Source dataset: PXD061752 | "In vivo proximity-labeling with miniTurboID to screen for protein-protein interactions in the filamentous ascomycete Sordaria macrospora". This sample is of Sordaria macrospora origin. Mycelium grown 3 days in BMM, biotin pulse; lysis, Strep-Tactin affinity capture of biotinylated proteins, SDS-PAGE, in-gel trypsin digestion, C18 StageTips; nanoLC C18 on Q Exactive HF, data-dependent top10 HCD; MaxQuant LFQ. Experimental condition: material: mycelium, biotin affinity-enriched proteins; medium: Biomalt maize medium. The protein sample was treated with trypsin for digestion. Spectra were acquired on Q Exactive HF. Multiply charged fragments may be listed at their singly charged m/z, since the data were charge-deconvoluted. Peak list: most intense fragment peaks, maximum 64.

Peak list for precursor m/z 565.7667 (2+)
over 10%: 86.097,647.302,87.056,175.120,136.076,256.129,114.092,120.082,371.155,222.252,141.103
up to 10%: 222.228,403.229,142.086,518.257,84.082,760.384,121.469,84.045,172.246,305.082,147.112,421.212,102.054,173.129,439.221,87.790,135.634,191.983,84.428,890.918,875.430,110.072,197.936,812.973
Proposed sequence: [Formyl]-LNDIEDVER (0.85); or none of these (0.15)
Molecular formula: C46H75N13O20 | Calculated mass: 1129.5251 Da | Error: -5.6 ppm | Matched intensity: 65% | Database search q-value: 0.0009 | Protein match: Inorganic pyrophosphatase (SMACR_00229, A0A8S9A903) | Observed mass: 1129.519 Da
Fragment annotation: 175.120 = y1 | 403.229 = y3 | 518.257 = y4 | 647.302 = y5 | 760.384 = y6 | 142.086 = b1 | 256.129 = b2 | 371.155 = b3 | 114.092 = a1 | 84.045 = immonium E-H2O | 86.097 = immonium L/I | 87.056 = immonium N | 102.054 = immonium E